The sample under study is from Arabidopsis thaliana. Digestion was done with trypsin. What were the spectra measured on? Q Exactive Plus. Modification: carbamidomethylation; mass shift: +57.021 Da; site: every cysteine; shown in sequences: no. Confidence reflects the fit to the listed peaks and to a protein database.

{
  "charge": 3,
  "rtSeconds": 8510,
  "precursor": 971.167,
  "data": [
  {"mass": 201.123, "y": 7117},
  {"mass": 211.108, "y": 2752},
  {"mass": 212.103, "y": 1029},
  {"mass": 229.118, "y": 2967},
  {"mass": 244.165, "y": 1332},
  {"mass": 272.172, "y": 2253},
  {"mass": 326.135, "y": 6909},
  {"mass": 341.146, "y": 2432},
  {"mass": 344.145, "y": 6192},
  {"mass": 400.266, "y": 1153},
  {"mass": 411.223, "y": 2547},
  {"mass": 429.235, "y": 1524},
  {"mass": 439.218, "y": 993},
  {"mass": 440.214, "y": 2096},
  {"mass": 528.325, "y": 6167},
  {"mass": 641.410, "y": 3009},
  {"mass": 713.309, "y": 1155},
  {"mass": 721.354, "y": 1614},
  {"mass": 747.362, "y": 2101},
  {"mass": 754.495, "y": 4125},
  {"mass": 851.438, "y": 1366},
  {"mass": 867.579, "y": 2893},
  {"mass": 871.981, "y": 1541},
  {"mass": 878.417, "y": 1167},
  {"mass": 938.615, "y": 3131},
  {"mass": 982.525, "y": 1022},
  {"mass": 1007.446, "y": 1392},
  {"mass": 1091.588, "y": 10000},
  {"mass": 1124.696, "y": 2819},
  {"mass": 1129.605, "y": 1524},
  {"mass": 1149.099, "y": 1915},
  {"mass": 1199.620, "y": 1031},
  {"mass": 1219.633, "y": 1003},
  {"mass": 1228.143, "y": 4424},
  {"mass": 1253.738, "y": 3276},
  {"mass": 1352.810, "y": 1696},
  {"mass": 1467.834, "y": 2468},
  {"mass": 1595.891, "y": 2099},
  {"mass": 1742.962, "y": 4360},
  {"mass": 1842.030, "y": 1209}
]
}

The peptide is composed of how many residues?
26 residues in total.

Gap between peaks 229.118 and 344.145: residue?
Observed difference: 115.027. Matching residue: aspartate (D). Residue mass: 115.027.

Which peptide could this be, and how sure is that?
#1 EVDIGTDPNEVFQDVEWAILIGAKPR (near certain)

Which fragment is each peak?
a2: 201.123
b2-H2O: 211.108
internal PN: 212.103
b2: 229.118
y2: 272.172
b3-H2O: 326.135
internal PNE: 341.146
b3: 344.145
y3: 400.266
b4-H2O: 439.218
internal PNEV: 440.214
y5: 528.325
y6: 641.410
y7: 754.495
y8: 867.579
y15++: 871.981
y9: 938.615
y19++: 1091.588
y10: 1124.696
y20++: 1149.099
y21++: 1199.620
y22-NH3++: 1219.633
y22++: 1228.143
y11: 1253.738
y12: 1352.810
y13: 1467.834
y14: 1595.891
y15: 1742.962
y16: 1842.030

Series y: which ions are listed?
y2, y3, y5, y6, y7, y8, y9, y10, y11, y12, y13, y14, y15, y16, y19, y20, y21 and y22.